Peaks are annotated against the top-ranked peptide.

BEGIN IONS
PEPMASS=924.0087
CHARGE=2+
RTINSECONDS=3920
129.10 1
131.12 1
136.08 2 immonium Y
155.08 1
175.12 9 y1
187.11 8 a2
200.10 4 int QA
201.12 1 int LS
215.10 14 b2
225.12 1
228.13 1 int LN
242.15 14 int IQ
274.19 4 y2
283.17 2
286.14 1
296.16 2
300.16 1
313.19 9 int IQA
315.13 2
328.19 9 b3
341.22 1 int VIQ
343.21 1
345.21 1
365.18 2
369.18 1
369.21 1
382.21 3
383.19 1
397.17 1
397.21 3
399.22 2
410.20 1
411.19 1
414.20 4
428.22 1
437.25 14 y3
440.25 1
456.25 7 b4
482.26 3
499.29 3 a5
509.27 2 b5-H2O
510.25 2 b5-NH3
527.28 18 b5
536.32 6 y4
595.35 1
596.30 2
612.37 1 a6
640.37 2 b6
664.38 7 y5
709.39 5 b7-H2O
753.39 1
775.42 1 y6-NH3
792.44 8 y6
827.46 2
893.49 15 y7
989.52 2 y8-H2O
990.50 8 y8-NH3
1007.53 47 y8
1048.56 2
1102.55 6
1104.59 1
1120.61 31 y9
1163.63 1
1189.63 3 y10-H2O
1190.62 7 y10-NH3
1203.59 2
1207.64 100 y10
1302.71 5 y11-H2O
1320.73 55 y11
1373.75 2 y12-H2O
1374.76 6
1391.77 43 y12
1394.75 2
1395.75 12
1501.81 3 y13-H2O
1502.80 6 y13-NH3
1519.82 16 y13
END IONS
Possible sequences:
  DVIQALSLNTQQVYVR - very high
Modified residues: none
Molecular formula: C81H135N23O26
Theoretical neutral mass: 1845.9949 Da
Precursor error: +4.3 ppm
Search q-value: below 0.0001
Precursor neutral mass: 1846.003 Da
Residues whose order the peaks leave open: D1-V2

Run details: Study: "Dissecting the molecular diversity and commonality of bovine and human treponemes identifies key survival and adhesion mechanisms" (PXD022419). The sample: organism: Treponema phagedenis; material: cell pellet. Enzymatic digestion was performed using trypsin. What were the spectra measured on? Q Exactive.